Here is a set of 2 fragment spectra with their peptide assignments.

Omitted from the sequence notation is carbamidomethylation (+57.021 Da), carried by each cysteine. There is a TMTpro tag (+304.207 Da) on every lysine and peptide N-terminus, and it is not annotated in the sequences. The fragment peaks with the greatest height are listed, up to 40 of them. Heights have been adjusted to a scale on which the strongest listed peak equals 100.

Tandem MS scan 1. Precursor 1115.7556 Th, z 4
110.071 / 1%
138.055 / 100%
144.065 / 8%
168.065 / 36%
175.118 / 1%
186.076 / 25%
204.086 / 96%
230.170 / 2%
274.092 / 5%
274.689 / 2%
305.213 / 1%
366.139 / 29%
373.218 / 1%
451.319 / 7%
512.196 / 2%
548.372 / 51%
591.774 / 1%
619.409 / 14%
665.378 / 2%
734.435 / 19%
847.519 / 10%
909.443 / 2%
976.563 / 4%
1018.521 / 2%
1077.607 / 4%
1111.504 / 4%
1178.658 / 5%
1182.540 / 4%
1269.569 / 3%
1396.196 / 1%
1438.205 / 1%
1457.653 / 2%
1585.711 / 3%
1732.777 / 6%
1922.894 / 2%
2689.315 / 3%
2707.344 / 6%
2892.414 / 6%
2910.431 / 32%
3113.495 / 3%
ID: GTNESDASSTQFTTEIDAPK plus an N-glycan near 1753 Da; its composition is open, probability 0.90
Interpreted peaks: 138.055 (HexNAc fragment), 144.065 (HexNAc fragment), 168.065 (HexNAc-2H2O), 186.076 (HexNAc-H2O), 204.086 (HexNAc), 274.689 (y2++), 305.213 (tag ion), 366.139 (HexHexNAc), 451.319 (y1), 512.196 (HexHexNAcFuc), 548.372 (y2), 619.409 (y3), 734.435 (y4), 847.519 (y5), 976.563 (y6), 1077.607 (y7), 1178.658 (y8), 2707.344 (Y0), 2910.431 (Y1), 3113.495 (Y2)

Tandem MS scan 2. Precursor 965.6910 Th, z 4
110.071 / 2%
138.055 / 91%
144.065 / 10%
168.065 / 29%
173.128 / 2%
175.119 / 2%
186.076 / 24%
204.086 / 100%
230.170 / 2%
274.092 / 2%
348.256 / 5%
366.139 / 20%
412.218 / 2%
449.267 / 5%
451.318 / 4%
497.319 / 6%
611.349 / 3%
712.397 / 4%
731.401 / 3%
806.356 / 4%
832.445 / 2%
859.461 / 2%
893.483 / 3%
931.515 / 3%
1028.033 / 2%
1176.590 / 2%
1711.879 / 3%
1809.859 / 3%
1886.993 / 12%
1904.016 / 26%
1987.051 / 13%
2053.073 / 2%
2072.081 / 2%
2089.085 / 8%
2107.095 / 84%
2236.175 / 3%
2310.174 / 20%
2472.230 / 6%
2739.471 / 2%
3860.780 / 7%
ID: GSPGQTVNFTCK, glycosylated (about 1956 Da of glycan, composition uncertain), probability 0.90
Interpreted peaks: 138.055 (HexNAc fragment), 144.065 (HexNAc fragment), 168.065 (HexNAc-2H2O), 186.076 (HexNAc-H2O), 204.086 (HexNAc), 366.139 (HexHexNAc), 449.267 (b2), 451.318 (y1), 611.349 (y2), 712.397 (y3), 731.401 (b5), 832.445 (b6), 859.461 (y4), 931.515 (b7), 1904.016 (Y0), 2107.095 (Y1), 2310.174 (Y2), 2472.230 (Y3)

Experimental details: The origin of the sample is Rattus norvegicus. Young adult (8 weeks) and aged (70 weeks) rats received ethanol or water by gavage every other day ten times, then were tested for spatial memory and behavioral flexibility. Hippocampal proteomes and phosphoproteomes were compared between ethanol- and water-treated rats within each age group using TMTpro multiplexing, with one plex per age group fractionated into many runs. Experimental condition: material: hippocampus; time: aged (70 weeks old at start); extract: phosphopeptide enrichment; tmt mix: ethanol gavage and water gavage rats; fraction: 4. The peptides come from proteins digested with trypsin. The peptides were measured on Q Exactive HF.